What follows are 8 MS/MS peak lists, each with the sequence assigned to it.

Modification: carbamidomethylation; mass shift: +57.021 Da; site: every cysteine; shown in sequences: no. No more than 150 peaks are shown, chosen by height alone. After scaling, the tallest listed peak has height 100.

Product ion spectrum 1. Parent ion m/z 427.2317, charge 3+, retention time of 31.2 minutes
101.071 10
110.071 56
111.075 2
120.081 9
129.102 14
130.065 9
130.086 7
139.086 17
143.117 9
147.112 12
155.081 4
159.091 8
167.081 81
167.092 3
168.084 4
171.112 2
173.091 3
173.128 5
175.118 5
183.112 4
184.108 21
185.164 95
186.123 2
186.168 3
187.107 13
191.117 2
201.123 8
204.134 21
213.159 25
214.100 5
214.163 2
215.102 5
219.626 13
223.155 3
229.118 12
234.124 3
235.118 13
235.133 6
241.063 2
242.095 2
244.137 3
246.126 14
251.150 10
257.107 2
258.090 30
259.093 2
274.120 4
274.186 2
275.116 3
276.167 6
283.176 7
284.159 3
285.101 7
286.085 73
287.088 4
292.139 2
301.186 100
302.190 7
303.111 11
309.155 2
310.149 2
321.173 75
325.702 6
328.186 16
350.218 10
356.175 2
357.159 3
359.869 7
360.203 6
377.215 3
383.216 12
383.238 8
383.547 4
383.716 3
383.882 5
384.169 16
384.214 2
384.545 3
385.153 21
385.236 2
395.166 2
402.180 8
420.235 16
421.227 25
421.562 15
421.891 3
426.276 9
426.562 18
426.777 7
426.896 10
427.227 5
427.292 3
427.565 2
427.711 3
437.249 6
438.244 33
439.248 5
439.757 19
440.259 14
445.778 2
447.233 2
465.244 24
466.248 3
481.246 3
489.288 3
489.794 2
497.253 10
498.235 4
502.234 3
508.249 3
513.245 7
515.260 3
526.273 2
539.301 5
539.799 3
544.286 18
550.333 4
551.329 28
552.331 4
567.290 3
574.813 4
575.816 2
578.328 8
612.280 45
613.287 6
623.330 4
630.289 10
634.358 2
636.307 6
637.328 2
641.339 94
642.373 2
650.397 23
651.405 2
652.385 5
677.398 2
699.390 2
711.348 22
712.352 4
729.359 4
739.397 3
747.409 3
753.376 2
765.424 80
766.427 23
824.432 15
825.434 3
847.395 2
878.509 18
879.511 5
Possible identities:
- (carb)-QMVIDVLHPGK, 99%
Molecular formula: C56H94N16O16S
Protein: Small ribosomal subunit protein eS24 (RPS24, P62847)
Peaks accounted for: 147.11 [y1], 204.13 [y2], 301.19 [y3], 438.24 [y4], 219.63 [y4++], 551.33 [y5], 276.17 [y5++], 650.40 [y6], 325.70 [y6++], 765.42 [y7], 383.22 [y7++], 878.51 [y8], 439.76 [y8++], 489.29 [y9++], 303.11 [b2], 402.18 [b3], 515.26 [b4], 630.29 [b5], 729.36 [b6], 567.29 [b10++], 129.10 [y1-H2O], 130.09 [y1-NH3], 186.12 [y2-H2O], 187.11 [y2-NH3], 283.18 [y3-H2O], 284.16 [y3-NH3], 420.24 [y4-H2O], 747.41 [y7-H2O], 285.10 [b2-H2O], 286.09 [b2-NH3], 384.17 [b3-H2O], 385.15 [b3-NH3], 497.25 [b4-H2O], 498.24 [b4-NH3], 612.28 [b5-H2O], 711.35 [b6-H2O], 824.43 [b7-H2O], 481.25 [b8-H2O++], 275.12 [a2], 421.23 [parent-H2O+++], 155.08 [int. PG], 185.16 [int. VI-CO], 201.12 [int. ID-CO], 213.16 [int. VI], 215.10 [int. DV], 223.16 [int. LH-CO], 229.12 [int. ID], 235.12 [int. HP], 251.15 [int. LH], 292.14 [int. HPG], 328.19 [int. VID], 350.22 [int. VLH], 465.24 [int. DVLH], 101.07 [immonium Q], 110.07 [immonium H], 111.08 [immonium H M+1], 186.17 [int. VI-CO M+1], 214.16 [int. VI M+1], 287.09 [b2-NH3 M+1], 302.19 [y3 M+1], 383.72 [y7++ M+1], 384.21 [y7++ M+2], 421.56 [parent-H2O+++ M+1], 439.25 [y4 M+1], 440.26 [y8++ M+1], 466.25 [int. DVLH M+1], 489.79 [y9++ M+1], 552.33 [y5 M+1], 613.29 [b5-H2O M+1], 651.41 [y6 M+1], 712.35 [b6-H2O M+1], 766.43 [y7 M+1], 825.43 [b7-H2O M+1], 879.51 [y8 M+1]

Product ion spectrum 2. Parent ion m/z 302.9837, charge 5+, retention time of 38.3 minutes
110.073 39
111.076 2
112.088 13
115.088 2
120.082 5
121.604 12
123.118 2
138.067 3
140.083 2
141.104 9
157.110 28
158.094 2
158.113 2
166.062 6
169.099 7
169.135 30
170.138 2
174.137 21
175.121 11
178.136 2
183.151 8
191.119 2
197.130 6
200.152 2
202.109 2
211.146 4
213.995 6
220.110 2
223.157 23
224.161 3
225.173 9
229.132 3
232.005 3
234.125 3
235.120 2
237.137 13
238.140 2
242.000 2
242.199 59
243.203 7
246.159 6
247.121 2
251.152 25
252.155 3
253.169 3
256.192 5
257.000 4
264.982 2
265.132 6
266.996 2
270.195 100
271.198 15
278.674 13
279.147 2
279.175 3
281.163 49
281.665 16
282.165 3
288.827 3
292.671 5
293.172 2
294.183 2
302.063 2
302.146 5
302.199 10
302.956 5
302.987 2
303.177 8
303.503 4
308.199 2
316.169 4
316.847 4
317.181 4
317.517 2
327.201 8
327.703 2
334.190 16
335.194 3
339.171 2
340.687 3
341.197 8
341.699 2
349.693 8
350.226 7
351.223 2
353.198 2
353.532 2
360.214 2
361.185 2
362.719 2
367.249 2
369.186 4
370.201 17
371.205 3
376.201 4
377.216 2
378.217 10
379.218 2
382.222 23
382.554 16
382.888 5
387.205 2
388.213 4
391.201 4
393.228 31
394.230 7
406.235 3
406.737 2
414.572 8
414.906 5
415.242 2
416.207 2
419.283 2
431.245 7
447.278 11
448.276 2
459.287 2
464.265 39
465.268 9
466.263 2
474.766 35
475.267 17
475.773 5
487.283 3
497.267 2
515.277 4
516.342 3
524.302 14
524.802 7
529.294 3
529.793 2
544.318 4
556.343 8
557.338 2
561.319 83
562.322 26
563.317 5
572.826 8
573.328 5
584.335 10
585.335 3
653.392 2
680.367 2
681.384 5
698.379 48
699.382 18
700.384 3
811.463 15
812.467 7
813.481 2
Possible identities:
- RLPPVHIHPAFAR, 99%
Molecular formula: C71H111N23O14
Protein: Forkhead box protein J1 (FOXJ1, Q92949)
Peaks accounted for: 175.12 [y1], 246.16 [y2], 393.23 [y3], 464.27 [y4], 561.32 [y5], 281.16 [y5++], 698.38 [y6], 349.69 [y6++], 811.46 [y7], 406.24 [y7++], 474.77 [y8++], 316.85 [y8+++], 524.30 [y9++], 572.83 [y10++], 382.22 [y10+++], 414.57 [y11+++], 270.20 [b2], 367.25 [b3], 157.11 [y1-H2O], 158.09 [y1-NH3], 229.13 [y2-NH3], 376.20 [y3-NH3], 253.17 [b2-NH3], 447.28 [b4-NH3], 242.20 [a2], 141.10 [int. PA-CO], 169.10 [int. PA], 169.14 [int. PV-CO], 183.15 [int. LP-CO], 197.13 [int. PV], 211.15 [int. LP], 223.16 [int. HI-CO], 235.12 [int. HP], 237.14 [int. VH], 251.15 [int. HI], 294.18 [int. PPV], 308.20 [int. LPP], 316.17 [int. PAF], 334.19 [int. PVH], 387.21 [int. PAFA], 388.21 [int. HIH], 431.25 [int. PPVH], 487.28 [int. VHIH], 584.34 [int. PVHIH], 681.38 [int. PPVHIH], 110.07 [immonium H], 112.09 [immonium R-NH3], 120.08 [immonium F], 111.08 [immonium H M+1], 158.11 [y1-H2O M+1], 170.14 [int. PV-CO M+1], 224.16 [int. HI-CO M+1], 238.14 [int. VH M+1], 243.20 [a2 M+1], 252.16 [int. HI M+1], 271.20 [b2 M+1], 281.67 [y5++ M+1], 282.17 [y5++ M+2], 317.18 [y8+++ M+1], 317.52 [y8+++ M+2], 335.19 [int. PVH M+1], 382.55 [y10+++ M+1], 382.89 [y10+++ M+2], 394.23 [y3 M+1], 406.74 [y7++ M+1], 414.91 [y11+++ M+1], 415.24 [y11+++ M+2], 465.27 [y4 M+1], 475.27 [y8++ M+1], 475.77 [y8++ M+2], 524.80 [y9++ M+1], 562.32 [y5 M+1], 573.33 [y10++ M+1], 585.34 [int. PVHIH M+1], 699.38 [y6 M+1], 700.38 [y6 M+2], 812.47 [y7 M+1]

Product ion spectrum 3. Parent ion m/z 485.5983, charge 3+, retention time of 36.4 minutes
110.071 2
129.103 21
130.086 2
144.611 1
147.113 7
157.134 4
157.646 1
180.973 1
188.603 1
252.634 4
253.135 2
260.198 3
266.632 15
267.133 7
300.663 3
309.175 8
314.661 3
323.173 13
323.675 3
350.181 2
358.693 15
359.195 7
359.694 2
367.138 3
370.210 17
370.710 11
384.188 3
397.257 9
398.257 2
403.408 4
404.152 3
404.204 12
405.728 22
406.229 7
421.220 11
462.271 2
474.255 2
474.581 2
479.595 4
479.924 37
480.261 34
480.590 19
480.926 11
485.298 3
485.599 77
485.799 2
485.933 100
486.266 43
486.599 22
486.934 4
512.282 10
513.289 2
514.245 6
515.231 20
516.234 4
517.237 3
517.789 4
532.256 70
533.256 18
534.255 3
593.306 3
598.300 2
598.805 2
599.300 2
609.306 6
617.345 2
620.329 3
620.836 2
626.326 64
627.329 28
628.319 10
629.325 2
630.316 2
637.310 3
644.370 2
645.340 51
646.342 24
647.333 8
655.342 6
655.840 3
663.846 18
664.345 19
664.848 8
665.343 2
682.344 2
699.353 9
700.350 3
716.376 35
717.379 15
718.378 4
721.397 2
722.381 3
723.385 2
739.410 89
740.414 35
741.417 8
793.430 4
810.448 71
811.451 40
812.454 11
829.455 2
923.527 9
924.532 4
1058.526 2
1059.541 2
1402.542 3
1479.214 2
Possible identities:
- KSGMQIALNDHLK, 99%
Molecular formula: C62H107N19O19S
Protein: Endothelin receptor type B (EDNRB, P24530)
Peaks accounted for: 147.11 [y1], 260.20 [y2], 397.26 [y3], 512.28 [y4], 626.33 [y5], 739.41 [y6], 370.21 [y6++], 810.45 [y7], 405.73 [y7++], 923.53 [y8], 462.27 [y8++], 620.33 [y11++], 663.85 [y12++], 532.26 [b5], 266.63 [b5++], 645.34 [b6], 323.17 [b6++], 716.38 [b7], 358.69 [b7++], 829.46 [b8], 1058.53 [b10], 598.30 [b11++], 129.10 [y1-H2O], 130.09 [y1-NH3], 609.31 [y5-NH3], 721.40 [y6-H2O], 722.38 [y6-NH3], 793.43 [y7-NH3], 517.79 [y9-NH3++], 514.25 [b5-H2O], 515.23 [b5-NH3], 628.32 [b6-NH3], 314.66 [b6-NH3++], 699.35 [b7-NH3], 350.18 [b7-NH3++], 617.35 [a6], 479.60 [parent-H2O+++], 479.92 [parent-NH3+++], 485.60 [parent+++], 367.14 [int. NDH], 110.07 [immonium H], 267.13 [b5++ M+1], 323.68 [b6++ M+1], 359.20 [b7++ M+1], 359.69 [b7++ M+2], 370.71 [y6++ M+1], 398.26 [y3 M+1], 406.23 [y7++ M+1], 480.26 [parent-NH3+++ M+1], 485.93 [parent+++ M+1], 486.27 [parent+++ M+2], 486.60 [parent+++ M+3], 513.29 [y4 M+1], 516.23 [b5-NH3 M+1], 517.24 [b5-NH3 M+2], 533.26 [b5 M+1], 534.26 [b5 M+2], 598.81 [b11++ M+1], 620.84 [y11++ M+1], 627.33 [y5 M+1], 629.33 [b6-NH3 M+1], 646.34 [b6 M+1], 664.35 [y12++ M+1], 664.85 [y12++ M+2], 700.35 [b7-NH3 M+1], 717.38 [b7 M+1], 718.38 [b7 M+2], 723.39 [y6-NH3 M+1], 740.41 [y6 M+1], 741.42 [y6 M+2], 811.45 [y7 M+1], 812.45 [y7 M+2], 924.53 [y8 M+1]

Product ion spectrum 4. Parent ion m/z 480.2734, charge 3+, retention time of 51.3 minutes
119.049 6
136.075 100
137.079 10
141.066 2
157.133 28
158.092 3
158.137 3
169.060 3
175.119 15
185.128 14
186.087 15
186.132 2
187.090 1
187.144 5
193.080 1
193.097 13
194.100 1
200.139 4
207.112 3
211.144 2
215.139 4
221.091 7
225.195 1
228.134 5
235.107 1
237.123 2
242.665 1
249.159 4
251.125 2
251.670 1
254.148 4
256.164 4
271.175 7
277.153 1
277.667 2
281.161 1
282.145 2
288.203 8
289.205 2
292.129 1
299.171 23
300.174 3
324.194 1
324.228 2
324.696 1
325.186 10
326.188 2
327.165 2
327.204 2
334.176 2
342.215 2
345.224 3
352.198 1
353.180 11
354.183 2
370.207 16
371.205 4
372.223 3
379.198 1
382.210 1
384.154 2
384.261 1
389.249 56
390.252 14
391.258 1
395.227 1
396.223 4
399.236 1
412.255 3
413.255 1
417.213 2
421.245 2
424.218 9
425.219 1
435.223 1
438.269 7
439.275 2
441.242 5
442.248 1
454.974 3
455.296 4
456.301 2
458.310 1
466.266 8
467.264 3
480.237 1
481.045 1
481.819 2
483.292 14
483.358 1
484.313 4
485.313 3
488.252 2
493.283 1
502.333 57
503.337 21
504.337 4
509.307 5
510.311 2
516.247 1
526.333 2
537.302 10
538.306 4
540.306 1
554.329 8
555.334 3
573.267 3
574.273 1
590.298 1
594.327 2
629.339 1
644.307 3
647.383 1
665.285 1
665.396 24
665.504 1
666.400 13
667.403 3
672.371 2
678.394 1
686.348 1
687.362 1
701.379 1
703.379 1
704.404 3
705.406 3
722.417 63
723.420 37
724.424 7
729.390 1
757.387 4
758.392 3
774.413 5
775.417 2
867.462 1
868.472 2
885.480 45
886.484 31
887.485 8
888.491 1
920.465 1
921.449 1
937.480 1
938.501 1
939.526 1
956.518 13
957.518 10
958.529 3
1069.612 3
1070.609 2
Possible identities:
- ALANLAYGYLTLR, 99%
Molecular formula: C67H107N17O18
Protein: Tetratricopeptide repeat protein 23-like (TTC23L, Q6PF05)
Peaks accounted for: 175.12 [y1], 288.20 [y2], 389.25 [y3], 502.33 [y4], 251.67 [y4++], 665.40 [y5], 722.42 [y6], 885.48 [y7], 956.52 [y8], 185.13 [b2], 256.16 [b3], 370.21 [b4], 483.29 [b5], 554.33 [b6], 774.41 [b8], 937.48 [b9], 158.09 [y1-NH3], 271.18 [y2-NH3], 372.22 [y3-NH3], 242.67 [y4-H2O++], 647.38 [y5-H2O], 324.19 [y5-H2O++], 704.40 [y6-H2O], 867.46 [y7-H2O], 938.50 [y8-H2O], 352.20 [b4-H2O], 353.18 [b4-NH3], 466.27 [b5-NH3], 537.30 [b6-NH3], 757.39 [b8-NH3], 157.13 [a2], 342.22 [a4], 455.30 [a5], 526.33 [a6], 186.09 [int. AN], 187.14 [int. LT-CO], 193.10 [int. YG-CO], 200.14 [int. NL-CO], 207.11 [int. AY-CO], 215.14 [int. LT], 221.09 [int. YG], 228.13 [int. NL], 235.11 [int. AY], 249.16 [int. YL-CO], 277.15 [int. YL], 292.13 [int. AYG], 299.17 [int. LAN], 334.18 [int. GYL], 384.15 [int. YGY], 412.26 [int. LANL], 435.22 [int. GYLT], 136.08 [immonium Y], 137.08 [immonium Y M+1], 158.14 [a2 M+1], 186.13 [b2 M+1], 187.09 [int. AN M+1], 194.10 [int. YG-CO M+1], 289.21 [y2 M+1], 300.17 [int. LAN M+1], 354.18 [b4-NH3 M+1], 390.25 [y3 M+1], 391.26 [y3 M+2], 413.26 [int. LANL M+1], 456.30 [a5 M+1], 503.34 [y4 M+1], 504.34 [y4 M+2], 538.31 [b6-NH3 M+1], 555.33 [b6 M+1], 666.40 [y5 M+1], 667.40 [y5 M+2], 705.41 [y6-H2O M+1], 723.42 [y6 M+1], 724.42 [y6 M+2], 758.39 [b8-NH3 M+1], 775.42 [b8 M+1], 886.48 [y7 M+1], 887.49 [y7 M+2], 888.49 [y7 M+3], 957.52 [y8 M+1], 958.53 [y8 M+2]

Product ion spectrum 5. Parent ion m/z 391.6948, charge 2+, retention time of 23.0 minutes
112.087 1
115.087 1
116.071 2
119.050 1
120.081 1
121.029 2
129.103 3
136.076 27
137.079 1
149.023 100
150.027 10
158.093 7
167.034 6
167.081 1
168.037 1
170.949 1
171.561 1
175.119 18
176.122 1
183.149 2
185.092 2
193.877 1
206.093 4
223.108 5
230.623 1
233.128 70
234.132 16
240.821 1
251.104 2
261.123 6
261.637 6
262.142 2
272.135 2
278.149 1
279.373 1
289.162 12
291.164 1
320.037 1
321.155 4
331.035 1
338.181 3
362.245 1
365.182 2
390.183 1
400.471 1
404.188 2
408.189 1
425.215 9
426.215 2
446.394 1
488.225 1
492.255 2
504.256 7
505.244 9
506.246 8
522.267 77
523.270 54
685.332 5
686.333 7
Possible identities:
- PYPSYR, 99%
Molecular formula: C37H51N9O10
Protein: Melanopsin (OPN4, Q9UHM6)
Peaks accounted for: 175.12 [y1], 338.18 [y2], 425.22 [y3], 522.27 [y4], 261.64 [y4++], 685.33 [y5], 261.12 [b2], 158.09 [y1-NH3], 321.16 [y2-NH3], 408.19 [y3-NH3], 504.26 [y4-H2O], 505.24 [y4-NH3], 233.13 [a2], 167.08 [int. PS-H2O], 185.09 [int. PS], 223.11 [int. SY-CO], 251.10 [int. SY], 112.09 [immonium R-NH3], 136.08 [immonium Y], 137.08 [immonium Y M+1], 176.12 [y1 M+1], 234.13 [a2 M+1], 426.22 [y3 M+1], 523.27 [y4 M+1]

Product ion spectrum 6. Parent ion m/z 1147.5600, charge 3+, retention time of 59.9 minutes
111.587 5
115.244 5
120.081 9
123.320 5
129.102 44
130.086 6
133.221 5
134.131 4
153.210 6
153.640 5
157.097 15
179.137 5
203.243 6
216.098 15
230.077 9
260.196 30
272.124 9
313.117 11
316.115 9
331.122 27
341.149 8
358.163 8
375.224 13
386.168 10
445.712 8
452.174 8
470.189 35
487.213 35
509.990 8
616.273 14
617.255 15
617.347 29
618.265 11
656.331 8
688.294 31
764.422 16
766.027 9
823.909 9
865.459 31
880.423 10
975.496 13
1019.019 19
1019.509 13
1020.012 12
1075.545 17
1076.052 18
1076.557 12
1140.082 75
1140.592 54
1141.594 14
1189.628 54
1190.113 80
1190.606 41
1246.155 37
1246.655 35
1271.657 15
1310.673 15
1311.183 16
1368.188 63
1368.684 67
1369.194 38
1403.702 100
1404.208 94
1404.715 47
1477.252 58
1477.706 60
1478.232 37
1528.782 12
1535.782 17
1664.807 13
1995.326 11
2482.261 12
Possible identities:
- GVDNTFADELVELSTALEHQEYITFLEDLK selected as M+1, 90%
Molecular formula: C154H235N35O54
Protein: Complement component 1 Q subcomponent-binding protein, mitochondrial (C1QBP, Q07021)
Peaks accounted for: 260.20 [y2], 375.22 [y3], 617.35 [y5], 764.42 [y6], 865.46 [y7], 1535.78 [y12], 1664.81 [y13], 975.50 [y16++], 1019.02 [y17++], 1075.55 [y18++], 1140.08 [y19++], 1189.63 [y20++], 1246.16 [y21++], 1310.67 [y22++], 1368.19 [y23++], 1403.70 [y24++], 1477.25 [y25++], 157.10 [b2], 272.12 [b3], 386.17 [b4], 487.21 [b5], 130.09 [y1-NH3], 823.91 [y13-H2O++], 470.19 [b5-NH3], 616.27 [b6-H2O], 617.26 [b6-NH3], 688.29 [b7-NH3], 129.10 [a2], 216.10 [int. NT], 230.08 [int. DN], 313.12 [int. DNT-H2O], 316.12 [int. ADE], 331.12 [int. DNT], 358.16 [int. DEL], 120.08 [immonium F], 1076.05 [y18++ M+1], 1076.56 [y18++ M+2], 1140.59 [y19++ M+1], 1246.66 [y21++ M+1], 1311.18 [y22++ M+1], 1368.68 [y23++ M+1], 1369.19 [y23++ M+2], 1404.21 [y24++ M+1], 1404.72 [y24++ M+2]

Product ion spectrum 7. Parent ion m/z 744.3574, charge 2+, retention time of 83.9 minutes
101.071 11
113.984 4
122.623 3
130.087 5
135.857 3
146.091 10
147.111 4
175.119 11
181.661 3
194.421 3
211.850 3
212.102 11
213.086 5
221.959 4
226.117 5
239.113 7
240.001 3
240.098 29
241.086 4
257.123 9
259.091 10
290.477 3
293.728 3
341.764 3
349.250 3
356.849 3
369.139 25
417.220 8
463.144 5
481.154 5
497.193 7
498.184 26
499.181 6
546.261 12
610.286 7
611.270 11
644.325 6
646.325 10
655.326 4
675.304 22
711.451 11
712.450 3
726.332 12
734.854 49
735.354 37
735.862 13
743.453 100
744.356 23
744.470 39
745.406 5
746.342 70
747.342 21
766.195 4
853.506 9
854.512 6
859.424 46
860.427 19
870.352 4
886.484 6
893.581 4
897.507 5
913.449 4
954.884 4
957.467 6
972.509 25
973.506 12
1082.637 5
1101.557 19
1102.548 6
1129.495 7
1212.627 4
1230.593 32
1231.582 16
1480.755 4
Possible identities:
- QQEELLAEENQR selected as M+1, 90%
Molecular formula: C60H99N19O25
Protein: Plectin (PLEC, Q15149)
Peaks accounted for: 175.12 [y1], 417.22 [y3], 546.26 [y4], 675.30 [y5], 746.34 [y6], 859.42 [y7], 972.51 [y8], 1101.56 [y9], 1230.59 [y10], 257.12 [b2], 239.11 [b2-H2O], 240.10 [b2-NH3], 369.14 [b3-NH3], 497.19 [b4-H2O], 498.18 [b4-NH3], 610.29 [b5-H2O], 611.27 [b5-NH3], 101.07 [a1], 734.85 [parent-H2O++], 259.09 [int. EE], 735.35 [parent-H2O++ M+1], 735.86 [parent-H2O++ M+2], 747.34 [y6 M+1], 860.43 [y7 M+1], 973.51 [y8 M+1]

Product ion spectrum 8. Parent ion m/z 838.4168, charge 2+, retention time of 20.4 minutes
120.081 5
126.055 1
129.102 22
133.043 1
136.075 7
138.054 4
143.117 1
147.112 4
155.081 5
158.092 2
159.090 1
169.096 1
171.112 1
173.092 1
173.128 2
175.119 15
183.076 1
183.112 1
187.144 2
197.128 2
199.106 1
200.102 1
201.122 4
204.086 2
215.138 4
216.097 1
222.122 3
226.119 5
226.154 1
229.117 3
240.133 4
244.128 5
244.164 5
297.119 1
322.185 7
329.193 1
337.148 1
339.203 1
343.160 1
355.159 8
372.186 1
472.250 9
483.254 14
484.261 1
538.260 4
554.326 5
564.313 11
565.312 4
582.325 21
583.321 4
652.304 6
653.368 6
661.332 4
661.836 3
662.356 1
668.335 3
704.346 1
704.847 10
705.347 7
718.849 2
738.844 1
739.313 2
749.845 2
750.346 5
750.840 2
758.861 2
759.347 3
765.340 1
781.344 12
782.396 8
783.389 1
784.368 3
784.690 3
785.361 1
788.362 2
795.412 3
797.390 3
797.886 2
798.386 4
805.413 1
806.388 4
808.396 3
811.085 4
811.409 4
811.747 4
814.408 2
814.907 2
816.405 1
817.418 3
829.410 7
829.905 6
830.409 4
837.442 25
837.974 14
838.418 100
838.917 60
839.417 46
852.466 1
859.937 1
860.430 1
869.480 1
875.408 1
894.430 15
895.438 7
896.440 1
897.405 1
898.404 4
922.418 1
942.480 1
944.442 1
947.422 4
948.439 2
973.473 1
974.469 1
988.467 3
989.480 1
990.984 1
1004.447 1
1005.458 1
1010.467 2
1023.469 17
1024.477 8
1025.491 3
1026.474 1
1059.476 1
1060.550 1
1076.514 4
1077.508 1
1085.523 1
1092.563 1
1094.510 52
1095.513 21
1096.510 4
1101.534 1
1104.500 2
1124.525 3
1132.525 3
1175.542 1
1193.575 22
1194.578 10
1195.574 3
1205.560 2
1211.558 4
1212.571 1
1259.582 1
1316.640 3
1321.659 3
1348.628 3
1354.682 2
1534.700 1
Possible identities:
- (pyro)-QKDKVAELENSEFR, 99%
Molecular formula: C72H114N20O26
Protein: Lymphocyte function-associated antigen 3 (CD58, P19256)
Peaks accounted for: 175.12 [y1], 322.19 [y2], 538.26 [y4], 652.30 [y5], 781.34 [y6], 894.43 [y7], 1023.47 [y8], 1094.51 [y9], 1193.58 [y10], 1321.66 [y11], 661.33 [y11++], 718.85 [y12++], 240.13 [b2], 355.16 [b3], 483.25 [b4], 582.33 [b5], 653.37 [b6], 782.40 [b7], 158.09 [y1-NH3], 1005.46 [y8-H2O], 222.12 [b2-H2O], 337.15 [b3-H2O], 564.31 [b5-H2O], 554.33 [a5], 829.41 [parent-H2O++], 838.42 [parent++], 143.12 [int. VA-CO], 171.11 [int. VA], 244.13 [int. KD], 120.08 [immonium F], 484.26 [b4 M+1], 565.31 [b5-H2O M+1], 661.84 [y11++ M+1], 829.91 [parent-H2O++ M+1], 830.41 [parent-H2O++ M+2], 838.92 [parent++ M+1], 839.42 [parent++ M+2], 895.44 [y7 M+1], 896.44 [y7 M+2], 1024.48 [y8 M+1], 1095.51 [y9 M+1], 1096.51 [y9 M+2], 1194.58 [y10 M+1], 1195.57 [y10 M+2]

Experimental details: The sample analysed here came from Homo sapiens. Protease used: trypsin. Precursor fragmentation: HCD.